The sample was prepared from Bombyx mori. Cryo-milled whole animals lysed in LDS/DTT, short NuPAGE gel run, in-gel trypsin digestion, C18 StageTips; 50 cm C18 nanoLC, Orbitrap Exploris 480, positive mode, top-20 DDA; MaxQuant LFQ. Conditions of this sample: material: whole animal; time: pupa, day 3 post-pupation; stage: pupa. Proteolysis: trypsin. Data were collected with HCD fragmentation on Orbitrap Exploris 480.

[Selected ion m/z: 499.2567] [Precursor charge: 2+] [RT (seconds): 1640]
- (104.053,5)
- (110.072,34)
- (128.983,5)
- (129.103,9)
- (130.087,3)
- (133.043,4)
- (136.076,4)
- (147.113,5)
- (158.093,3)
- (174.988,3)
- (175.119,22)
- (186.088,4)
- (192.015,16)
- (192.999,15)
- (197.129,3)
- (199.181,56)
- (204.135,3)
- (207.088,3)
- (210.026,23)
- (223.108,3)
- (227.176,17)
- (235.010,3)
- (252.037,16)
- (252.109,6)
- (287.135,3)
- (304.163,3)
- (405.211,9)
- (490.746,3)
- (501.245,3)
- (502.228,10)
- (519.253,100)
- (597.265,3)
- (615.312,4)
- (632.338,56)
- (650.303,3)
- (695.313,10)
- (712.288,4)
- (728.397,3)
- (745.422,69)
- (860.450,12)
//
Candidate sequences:
1) HNSEIIER	almost certain, 98%
Chemical formula: C41H68N14O15; Calculated mass: 996.4989 Da; Mass error: -0.0 ppm; Bonds covered: 4 of 7; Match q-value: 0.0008; Taxon: Bombyx mori
Ions assigned: 175.119 y1; 304.163 y2; 860.450 y7; 252.109 b2; 158.093 y1-NH3; 287.135 y2-NH3; 728.397 y6-H2O; 490.746 precursor-NH3++; 110.072 immonium H